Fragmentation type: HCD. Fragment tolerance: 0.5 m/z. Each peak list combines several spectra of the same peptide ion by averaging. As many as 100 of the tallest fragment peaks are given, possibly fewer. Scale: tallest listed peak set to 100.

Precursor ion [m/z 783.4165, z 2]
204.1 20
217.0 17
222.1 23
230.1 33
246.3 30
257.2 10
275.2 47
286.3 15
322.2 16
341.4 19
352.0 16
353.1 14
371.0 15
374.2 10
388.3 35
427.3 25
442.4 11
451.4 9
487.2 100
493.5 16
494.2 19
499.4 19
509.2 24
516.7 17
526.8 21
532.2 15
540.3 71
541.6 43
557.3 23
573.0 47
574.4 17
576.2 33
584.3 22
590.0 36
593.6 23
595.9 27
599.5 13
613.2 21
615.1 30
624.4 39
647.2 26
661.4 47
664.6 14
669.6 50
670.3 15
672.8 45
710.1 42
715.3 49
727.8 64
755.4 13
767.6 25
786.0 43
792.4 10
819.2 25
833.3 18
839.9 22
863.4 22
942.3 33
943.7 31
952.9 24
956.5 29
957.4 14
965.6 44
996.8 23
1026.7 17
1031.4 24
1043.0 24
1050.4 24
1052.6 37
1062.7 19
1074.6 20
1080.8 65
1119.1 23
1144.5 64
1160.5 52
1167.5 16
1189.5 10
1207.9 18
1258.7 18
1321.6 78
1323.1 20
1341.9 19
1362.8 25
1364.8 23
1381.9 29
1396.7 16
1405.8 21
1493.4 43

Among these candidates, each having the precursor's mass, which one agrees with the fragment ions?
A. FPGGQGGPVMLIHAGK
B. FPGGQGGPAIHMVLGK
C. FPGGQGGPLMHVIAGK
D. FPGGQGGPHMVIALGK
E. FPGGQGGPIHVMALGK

C. Matched fragment ions of the b and y series: 10 for A, 10 for B, 15 for C, 11 for D and 12 for E.

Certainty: firm, 99%
Matched peaks: 204.1 y2, 217.0 a2, 257.2 y3-H2O, 275.2 y3, 388.3 y4, 487.2 y5 or b5, 540.3 y11++ or b11++, 584.3 b7-NH3, 590.0 b12++, 624.4 y6, 661.4 y14++, 710.1 y15++, 755.4 y7, 942.3 b10, 965.6 y9, 1062.7 y11-NH3 or b11-NH3, 1207.9 y12, 1321.6 y14, 1362.8 b14